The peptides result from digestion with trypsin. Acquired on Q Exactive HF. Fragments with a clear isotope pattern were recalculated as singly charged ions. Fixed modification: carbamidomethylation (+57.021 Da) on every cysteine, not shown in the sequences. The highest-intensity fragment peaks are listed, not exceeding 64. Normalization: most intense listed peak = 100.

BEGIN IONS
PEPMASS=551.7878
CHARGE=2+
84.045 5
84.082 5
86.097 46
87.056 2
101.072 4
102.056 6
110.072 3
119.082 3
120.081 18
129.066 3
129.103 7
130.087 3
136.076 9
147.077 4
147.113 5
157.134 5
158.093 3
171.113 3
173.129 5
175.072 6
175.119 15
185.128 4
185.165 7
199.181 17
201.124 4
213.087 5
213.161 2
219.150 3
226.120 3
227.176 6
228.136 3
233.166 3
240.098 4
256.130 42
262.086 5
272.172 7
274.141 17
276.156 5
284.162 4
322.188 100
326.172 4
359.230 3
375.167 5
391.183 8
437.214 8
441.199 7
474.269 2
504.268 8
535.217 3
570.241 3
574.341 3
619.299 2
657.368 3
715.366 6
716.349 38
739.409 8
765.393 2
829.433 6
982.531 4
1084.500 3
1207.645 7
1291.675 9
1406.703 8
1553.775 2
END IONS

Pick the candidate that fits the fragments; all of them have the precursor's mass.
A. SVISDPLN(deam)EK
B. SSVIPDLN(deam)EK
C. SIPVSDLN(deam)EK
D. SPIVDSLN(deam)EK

Option B: SSVIPDLN(deam)EK. Counting the matched b and y ions gives 5 for A, 9 for B, 6 for C and 4 for D.

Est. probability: 0.90
Ions assigned: [(86.097, "L/I immonium"), (256.130, "b3-H2O"), (716.349, "y6"), (274.141, "b3"), (504.268, "y4"), (391.183, "y3"), (129.103, "y1-H2O"), (441.199, "int. PDLN(deam)"), (829.433, "y7"), (175.072, "b2"), (102.056, "E immonium"), (84.082, "K-NH3 immonium"), (276.156, "y2"), (147.113, "y1"), (84.045, "E-H2O immonium"), (147.077, "a2"), (326.172, "int. IPD"), (570.241, "int. PDLN(deam)E"), (130.087, "y1-NH3"), (619.299, "y5")]